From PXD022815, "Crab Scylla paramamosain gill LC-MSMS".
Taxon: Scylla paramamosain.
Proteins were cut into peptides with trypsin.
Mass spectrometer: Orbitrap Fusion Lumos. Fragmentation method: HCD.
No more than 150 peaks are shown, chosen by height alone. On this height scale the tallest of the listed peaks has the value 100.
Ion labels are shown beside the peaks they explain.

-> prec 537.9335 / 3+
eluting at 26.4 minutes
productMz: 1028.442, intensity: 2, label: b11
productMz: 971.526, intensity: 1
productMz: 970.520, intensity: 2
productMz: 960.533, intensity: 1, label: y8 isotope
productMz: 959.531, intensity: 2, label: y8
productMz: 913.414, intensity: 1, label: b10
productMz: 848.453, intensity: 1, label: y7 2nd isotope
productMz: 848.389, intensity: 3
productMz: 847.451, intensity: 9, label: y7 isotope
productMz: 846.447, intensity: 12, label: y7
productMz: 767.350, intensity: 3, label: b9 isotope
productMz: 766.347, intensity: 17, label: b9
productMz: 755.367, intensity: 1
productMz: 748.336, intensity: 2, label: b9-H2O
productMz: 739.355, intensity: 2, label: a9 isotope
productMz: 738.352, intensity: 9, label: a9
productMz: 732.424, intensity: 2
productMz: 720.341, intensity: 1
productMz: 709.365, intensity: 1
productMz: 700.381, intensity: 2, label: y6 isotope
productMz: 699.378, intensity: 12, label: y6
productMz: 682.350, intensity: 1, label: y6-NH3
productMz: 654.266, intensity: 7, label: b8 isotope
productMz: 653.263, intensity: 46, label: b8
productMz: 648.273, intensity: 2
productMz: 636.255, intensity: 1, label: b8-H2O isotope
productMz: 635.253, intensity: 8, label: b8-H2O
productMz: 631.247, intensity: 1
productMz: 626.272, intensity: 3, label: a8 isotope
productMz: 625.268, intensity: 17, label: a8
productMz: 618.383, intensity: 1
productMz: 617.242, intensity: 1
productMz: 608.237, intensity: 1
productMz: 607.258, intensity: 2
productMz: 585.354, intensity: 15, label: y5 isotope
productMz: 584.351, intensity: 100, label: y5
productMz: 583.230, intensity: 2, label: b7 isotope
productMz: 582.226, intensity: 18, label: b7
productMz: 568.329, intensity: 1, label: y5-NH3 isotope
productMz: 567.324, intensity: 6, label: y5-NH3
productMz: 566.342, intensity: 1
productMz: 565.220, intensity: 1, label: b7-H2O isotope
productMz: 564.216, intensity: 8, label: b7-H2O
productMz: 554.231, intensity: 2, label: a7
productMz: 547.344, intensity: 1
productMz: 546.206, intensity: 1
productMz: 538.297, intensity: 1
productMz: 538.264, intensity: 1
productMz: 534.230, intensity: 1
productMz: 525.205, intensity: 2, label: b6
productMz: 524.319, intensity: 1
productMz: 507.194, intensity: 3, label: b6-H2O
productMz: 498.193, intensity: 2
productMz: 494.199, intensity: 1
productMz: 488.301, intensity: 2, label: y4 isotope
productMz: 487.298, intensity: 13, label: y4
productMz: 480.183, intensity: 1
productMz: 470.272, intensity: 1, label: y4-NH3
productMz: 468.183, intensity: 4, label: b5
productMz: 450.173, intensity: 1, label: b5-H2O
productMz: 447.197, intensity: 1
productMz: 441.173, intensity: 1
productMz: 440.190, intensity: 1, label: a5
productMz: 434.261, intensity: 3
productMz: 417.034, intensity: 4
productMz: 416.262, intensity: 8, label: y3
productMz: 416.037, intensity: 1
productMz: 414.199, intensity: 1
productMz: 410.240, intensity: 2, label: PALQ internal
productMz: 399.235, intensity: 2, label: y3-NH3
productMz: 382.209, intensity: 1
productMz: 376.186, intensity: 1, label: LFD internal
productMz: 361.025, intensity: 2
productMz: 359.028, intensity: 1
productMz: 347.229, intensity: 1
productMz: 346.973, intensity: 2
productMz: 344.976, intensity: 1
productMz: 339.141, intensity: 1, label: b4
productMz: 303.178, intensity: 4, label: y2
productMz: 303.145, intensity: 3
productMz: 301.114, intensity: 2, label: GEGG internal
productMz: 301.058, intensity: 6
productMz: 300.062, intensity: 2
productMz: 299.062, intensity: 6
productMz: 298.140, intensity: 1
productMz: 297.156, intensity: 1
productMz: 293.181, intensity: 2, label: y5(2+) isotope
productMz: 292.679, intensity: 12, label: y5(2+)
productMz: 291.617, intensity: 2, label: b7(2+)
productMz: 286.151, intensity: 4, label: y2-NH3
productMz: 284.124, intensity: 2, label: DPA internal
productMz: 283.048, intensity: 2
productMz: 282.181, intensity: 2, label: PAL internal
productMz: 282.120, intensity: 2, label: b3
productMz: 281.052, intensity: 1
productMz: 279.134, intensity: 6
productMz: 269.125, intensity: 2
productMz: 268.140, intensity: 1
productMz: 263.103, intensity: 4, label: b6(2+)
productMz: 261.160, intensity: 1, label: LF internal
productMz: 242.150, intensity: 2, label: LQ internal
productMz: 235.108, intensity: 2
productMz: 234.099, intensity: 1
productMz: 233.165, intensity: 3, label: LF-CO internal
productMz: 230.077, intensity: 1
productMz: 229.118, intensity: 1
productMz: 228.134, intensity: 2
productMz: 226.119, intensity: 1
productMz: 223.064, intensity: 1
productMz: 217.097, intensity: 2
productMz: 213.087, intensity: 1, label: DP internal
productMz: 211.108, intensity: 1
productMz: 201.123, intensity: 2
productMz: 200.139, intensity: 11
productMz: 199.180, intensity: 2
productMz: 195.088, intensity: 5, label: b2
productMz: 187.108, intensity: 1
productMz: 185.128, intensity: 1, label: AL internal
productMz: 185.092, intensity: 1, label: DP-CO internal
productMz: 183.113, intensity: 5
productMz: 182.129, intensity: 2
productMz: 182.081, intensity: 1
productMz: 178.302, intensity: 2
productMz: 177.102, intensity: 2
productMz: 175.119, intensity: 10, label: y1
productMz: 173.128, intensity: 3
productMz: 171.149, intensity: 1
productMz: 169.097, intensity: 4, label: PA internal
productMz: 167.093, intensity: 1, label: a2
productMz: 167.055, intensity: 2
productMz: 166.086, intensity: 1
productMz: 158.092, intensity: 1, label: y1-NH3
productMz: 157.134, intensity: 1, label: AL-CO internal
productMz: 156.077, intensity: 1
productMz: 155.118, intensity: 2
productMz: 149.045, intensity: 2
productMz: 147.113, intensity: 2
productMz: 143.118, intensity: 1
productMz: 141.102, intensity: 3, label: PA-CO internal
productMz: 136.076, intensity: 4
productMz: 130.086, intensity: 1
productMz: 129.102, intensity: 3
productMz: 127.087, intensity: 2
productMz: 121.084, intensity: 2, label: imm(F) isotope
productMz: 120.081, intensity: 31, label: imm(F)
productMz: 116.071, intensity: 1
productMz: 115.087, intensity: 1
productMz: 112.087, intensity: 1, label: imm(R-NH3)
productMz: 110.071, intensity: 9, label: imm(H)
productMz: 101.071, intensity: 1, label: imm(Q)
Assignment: HGSGEGGALFDPALQR (0.99)
Modified residues: none; Molecular formula: C69H106N22O23; Monoisotopic mass: 1610.7801 Da; Intensity explained: 76%; Backbone bonds with an ion: 14 of 15; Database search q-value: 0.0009; Observed mass: 1610.779 Da; Order taken from the database: H1-G2